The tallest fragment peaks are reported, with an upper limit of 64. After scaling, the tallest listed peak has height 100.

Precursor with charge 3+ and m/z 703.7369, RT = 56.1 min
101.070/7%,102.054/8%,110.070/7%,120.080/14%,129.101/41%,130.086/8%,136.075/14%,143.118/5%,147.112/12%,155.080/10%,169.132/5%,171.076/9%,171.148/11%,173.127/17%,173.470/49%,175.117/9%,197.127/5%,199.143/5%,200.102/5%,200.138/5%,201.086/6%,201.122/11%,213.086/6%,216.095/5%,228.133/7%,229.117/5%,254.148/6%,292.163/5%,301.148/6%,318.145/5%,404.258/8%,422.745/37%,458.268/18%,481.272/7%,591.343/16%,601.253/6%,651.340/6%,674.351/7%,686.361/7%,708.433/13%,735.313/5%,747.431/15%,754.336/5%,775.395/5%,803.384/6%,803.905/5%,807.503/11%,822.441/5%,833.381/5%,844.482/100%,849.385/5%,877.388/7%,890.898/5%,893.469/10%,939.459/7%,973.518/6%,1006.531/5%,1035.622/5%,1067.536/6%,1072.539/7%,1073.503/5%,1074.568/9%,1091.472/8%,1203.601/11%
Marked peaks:
175.117: y1
591.343: y5
747.431: y7
844.482: y8
422.745: y8++
973.518: y9
1074.568: y10
1203.601: y11
199.143: b2
708.433: b7
807.503: b8
404.258: b8++
1035.622: b10
171.148: a2
254.148: PGV internal
481.272: PGVQV internal
101.070: immonium Q
102.054: immonium E
Possible identities:
* VVKPGVQVVETEPGVTTLTR (confidence 0.99)
Precursor mass error: +2.3 ppm | Intensity explained: 41% | Source protein: Periostin isoform X1 (ROHU_012140, A0A498LEZ7) | Protein positions: 829-848 | Species: Labeo rohita | Neutral mass: 2108.189 Da | Order taken from the database: K3-Q7, G14-V15, T16-T19

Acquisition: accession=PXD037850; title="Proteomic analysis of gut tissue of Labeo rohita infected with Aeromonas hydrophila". The sample was obtained from Labeo rohita. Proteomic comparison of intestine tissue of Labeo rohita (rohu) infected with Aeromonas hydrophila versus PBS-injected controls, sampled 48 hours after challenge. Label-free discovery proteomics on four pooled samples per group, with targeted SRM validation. The sample: material: intestine tissue; treatment: vehicle (PBS injection); time: 48 hours post infection. Protease used: trypsin. Tandem mass spectra were obtained on Orbitrap Fusion by means of HCD fragmentation.